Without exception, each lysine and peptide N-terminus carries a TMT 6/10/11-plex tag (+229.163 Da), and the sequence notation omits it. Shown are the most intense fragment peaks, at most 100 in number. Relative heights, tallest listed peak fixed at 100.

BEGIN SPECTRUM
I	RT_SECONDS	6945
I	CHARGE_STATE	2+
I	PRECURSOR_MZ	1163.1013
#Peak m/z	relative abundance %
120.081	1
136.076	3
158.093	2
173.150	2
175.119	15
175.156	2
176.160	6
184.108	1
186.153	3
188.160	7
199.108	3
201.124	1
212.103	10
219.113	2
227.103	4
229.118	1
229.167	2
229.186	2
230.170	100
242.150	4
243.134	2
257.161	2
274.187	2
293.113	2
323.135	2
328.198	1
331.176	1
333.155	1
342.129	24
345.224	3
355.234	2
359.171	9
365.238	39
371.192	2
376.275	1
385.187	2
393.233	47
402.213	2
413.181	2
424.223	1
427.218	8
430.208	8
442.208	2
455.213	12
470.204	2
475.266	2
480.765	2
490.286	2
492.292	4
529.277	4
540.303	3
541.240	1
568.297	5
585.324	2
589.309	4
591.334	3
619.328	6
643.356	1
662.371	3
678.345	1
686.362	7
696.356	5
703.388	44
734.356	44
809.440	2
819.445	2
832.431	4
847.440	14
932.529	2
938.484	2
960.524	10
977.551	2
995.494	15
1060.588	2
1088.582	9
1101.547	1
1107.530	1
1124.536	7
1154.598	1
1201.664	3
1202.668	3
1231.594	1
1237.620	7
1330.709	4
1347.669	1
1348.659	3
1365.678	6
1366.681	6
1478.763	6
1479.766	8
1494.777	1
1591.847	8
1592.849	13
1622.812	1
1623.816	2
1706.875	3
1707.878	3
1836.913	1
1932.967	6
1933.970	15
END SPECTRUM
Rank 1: YPEDILQLEYEPNFAVR
Confidence in the match: 99%
Lower-ranked matches: none
Mods: only the fixed ones
Chemical formula: C105[13C]4H162N23[15N]O32
Calculated monoisotopic mass: 2324.1892 Da
Precursor error: -0.5 ppm
Explained intensity: 87%
Bond coverage: 15 of 16
Neutral mass: 2324.188 Da
Residues whose order the peaks leave open: P12-N13
Assigned peaks: 175.119 y1, 274.187 y2, 345.224 y3, 492.292 y4, 703.388 y6, 832.431 y7, 995.494 y8, 1124.536 y9, 1237.620 y10, 1365.678 y11, 1478.763 y12, 1591.847 y13, 1706.875 y14, 1932.967 y16, 393.233 b1, 490.286 b2, 619.328 b3, 734.356 b4, 847.440 b5, 960.524 b6, 1088.582 b7, 1201.664 b8, 1330.709 b9, 1622.812 b11, 158.093 y1-NH3, 257.161 y2-NH3, 328.198 y3-NH3, 475.266 y4-NH3, 589.309 y5-NH3, 686.362 y6-NH3, 1347.669 y11-H2O, 1348.659 y11-NH3, 365.238 a1, 591.334 a3, 819.445 a5, 932.529 a6, 1060.588 a7, 1154.598 precursor-NH3++, 184.108 int(PN-CO), 199.108 int(PE-CO), 201.124 int(DI-CO), 212.103 int(PN), 219.113 int(FA), 227.103 int(PE), 229.118 int(DI), 242.150 int(LQ), 243.134 int(LE), 293.113 int(EY), 333.155 int(NFA), 342.129 int(PED), 355.234 int(ILQ), 359.171 int(PNF), 371.192 int(QLE), 430.208 int(PNFA), 455.213 int(PEDI), 529.277 int(PNFAV), 568.297 int(PEDIL), 696.356 int(PEDILQ), 120.081 Imm-F, 136.076 Imm-Y, 230.170 cleaved tag, 1202.668 b8 13C, 1366.681 y11 13C, 1479.766 y12 13C, 1592.849 y13 13C, 1623.816 b11 13C, 1707.878 y14 13C

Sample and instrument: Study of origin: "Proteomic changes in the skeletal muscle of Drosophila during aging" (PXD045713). Biological source: Drosophila melanogaster. The protease used was trypsin. Peptides were fragmented with HCD and the spectra were recorded on Orbitrap Fusion.